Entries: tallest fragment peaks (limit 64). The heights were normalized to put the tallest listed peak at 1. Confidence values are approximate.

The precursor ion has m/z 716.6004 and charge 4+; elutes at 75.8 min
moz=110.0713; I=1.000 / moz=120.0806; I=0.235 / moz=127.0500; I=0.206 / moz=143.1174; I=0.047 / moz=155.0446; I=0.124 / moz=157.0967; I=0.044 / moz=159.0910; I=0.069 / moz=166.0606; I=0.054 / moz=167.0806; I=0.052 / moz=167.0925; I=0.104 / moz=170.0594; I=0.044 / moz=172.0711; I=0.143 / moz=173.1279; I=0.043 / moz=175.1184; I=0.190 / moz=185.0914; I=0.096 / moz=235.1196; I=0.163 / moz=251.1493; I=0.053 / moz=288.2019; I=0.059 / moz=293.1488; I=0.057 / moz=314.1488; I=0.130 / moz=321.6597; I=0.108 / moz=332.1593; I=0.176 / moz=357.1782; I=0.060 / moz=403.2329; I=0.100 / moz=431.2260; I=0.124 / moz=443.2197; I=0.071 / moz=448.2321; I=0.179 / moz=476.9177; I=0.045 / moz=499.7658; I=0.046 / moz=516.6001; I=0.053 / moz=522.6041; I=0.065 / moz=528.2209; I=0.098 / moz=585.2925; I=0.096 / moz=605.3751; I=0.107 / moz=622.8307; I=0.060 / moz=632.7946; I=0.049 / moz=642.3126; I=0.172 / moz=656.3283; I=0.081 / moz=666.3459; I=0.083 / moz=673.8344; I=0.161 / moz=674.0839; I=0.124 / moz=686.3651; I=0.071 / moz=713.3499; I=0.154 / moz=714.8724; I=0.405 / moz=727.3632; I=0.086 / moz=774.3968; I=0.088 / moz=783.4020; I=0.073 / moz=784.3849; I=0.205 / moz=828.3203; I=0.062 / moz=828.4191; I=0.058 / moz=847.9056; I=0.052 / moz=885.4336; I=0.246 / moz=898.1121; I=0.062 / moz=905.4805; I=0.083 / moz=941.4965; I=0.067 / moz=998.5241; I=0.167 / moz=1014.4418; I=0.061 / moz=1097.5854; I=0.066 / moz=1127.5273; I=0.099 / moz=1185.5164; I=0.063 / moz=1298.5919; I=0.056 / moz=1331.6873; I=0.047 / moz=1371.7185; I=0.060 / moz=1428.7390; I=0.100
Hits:
* GNPGSHFC(cam)GGTLIHPSFVLTAAH(cam)C(cam)LR (fair)
What each peak is:
110.0713 Imm-H
714.8724 y12++
885.4336 y7
120.0806 Imm-F
784.3849 y6
175.1184 y1
448.2321 y3
332.1593 int PSF
642.3126 y4
998.5241 y8
235.1196 int HP
673.8344 y24++++
713.3499 y5
172.0711 b2
314.1488 int PSF-H2O
155.0446 b2-NH3
674.0839 y24++++ iso1
431.2260 int PSFV
321.6597 y4++
1428.7390 y12
185.0914 int PS
774.3968 y13-H2O++
666.3459 y11++
783.4020 y13++
443.2197 y7++
1097.5854 y9
522.6041 y13+++
1185.5164 b12
898.1121 y24+++
357.1782 y5++
622.8307 y10++
288.2019 y2
1298.5919 b13
251.1493 int IH
167.0806 int PS-H2O
1331.6873 y11
499.7658 y8++
476.9177 y12+++
157.0967 int PS-CO

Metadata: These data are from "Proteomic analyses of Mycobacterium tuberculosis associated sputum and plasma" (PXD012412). Organisms in this study: Mycobacterium tuberculosis and Homo sapiens. The sample: extract: FASP tryptic digest. Digested with trypsin. Instrument used: Q Exactive. Fragmentation used: HCD.